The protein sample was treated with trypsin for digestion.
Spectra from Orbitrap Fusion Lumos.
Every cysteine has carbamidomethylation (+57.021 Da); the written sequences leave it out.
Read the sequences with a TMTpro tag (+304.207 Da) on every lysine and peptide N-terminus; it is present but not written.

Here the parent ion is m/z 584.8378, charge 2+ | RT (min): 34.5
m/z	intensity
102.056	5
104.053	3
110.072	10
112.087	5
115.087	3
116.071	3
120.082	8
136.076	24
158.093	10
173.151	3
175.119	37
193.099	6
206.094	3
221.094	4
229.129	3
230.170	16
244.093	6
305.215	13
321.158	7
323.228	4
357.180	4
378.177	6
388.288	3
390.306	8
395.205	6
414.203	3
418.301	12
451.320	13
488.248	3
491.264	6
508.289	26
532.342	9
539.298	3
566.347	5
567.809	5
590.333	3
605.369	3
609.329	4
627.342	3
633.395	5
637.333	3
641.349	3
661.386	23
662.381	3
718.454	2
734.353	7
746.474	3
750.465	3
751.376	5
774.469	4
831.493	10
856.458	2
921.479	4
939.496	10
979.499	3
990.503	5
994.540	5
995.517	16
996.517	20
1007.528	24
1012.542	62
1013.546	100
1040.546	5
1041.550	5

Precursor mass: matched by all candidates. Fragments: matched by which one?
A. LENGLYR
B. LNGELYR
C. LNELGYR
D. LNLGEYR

LNELGYR, choice C.

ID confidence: almost certain, 99%
Peaks accounted for: 102.056 imm E; 112.087 imm R-NH3; 136.076 imm Y; 158.093 y1-NH3; 175.119 y1; 305.215 intact tag; 321.158 y2-NH3; 357.180 internal NEL; 378.177 y3-NH3; 390.306 a1; 395.205 y3; 414.203 internal NELG; 418.301 b1; 491.264 y4-NH3; 508.289 y4; 532.342 b2; 633.395 a3; 637.333 y5; 661.386 b3; 734.353 y6-NH3; 746.474 a4; 751.376 y6; 774.469 b4; 831.493 b5